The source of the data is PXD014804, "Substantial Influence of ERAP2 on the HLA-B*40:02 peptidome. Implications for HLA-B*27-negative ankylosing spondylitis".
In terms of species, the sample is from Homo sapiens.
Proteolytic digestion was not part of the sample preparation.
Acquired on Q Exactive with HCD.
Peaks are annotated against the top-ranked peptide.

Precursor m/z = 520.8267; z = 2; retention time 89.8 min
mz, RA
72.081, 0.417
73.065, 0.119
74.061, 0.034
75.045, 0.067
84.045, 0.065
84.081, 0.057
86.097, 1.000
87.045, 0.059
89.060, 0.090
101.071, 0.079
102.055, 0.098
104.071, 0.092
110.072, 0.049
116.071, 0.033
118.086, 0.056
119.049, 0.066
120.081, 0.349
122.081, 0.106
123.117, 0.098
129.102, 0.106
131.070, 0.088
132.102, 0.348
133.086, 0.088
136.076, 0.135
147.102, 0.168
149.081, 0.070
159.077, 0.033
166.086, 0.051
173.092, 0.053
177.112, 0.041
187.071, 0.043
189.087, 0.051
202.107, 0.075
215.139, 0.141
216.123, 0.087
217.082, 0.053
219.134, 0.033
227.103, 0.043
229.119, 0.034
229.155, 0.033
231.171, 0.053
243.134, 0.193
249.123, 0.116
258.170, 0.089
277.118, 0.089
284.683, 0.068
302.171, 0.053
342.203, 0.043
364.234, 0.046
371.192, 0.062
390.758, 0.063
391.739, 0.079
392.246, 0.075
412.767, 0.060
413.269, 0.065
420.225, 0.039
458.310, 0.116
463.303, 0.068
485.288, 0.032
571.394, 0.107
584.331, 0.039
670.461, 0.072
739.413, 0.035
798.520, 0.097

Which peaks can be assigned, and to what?
72.081 = immonium V; 84.045 = immonium E-H2O; 86.097 = immonium L/I; 101.071 = immonium Q; 102.055 = immonium E; 132.102 = y1; 215.139 = a2; 243.134 = b2; 371.192 = b3; 458.310 = y4; 571.394 = y5; 670.461 = y6; 798.520 = y7

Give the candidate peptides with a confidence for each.
LEQVLGIRL
Reliability: confident, 99%
Alternative assignments: none found